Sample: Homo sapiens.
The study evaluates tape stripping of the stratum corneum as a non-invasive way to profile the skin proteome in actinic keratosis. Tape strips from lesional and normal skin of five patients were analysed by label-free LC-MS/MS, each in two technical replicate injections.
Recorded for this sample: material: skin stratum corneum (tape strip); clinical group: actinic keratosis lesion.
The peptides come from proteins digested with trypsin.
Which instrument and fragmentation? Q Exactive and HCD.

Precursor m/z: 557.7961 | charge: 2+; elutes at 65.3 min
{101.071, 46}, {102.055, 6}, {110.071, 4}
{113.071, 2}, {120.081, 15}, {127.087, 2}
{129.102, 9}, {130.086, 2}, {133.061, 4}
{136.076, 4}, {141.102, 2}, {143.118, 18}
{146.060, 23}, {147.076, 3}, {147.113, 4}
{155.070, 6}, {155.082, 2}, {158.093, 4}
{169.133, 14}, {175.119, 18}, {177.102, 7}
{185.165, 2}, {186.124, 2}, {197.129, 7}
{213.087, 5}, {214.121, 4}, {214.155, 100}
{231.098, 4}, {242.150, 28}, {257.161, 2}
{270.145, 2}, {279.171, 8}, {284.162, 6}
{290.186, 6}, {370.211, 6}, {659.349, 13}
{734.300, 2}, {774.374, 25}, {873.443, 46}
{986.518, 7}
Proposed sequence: [+57.0215]-ALVDNEQLR (prob. 0.80)
Fragment assignments: y1 +R 175.119, y5 659.349, y6 +D 774.374, y7 +V 873.443, y8 +L 986.518, b2 +[+57.0215]-AL 242.150, y1-NH3 158.093, a1 101.071, a2 214.155, imm(E) 102.055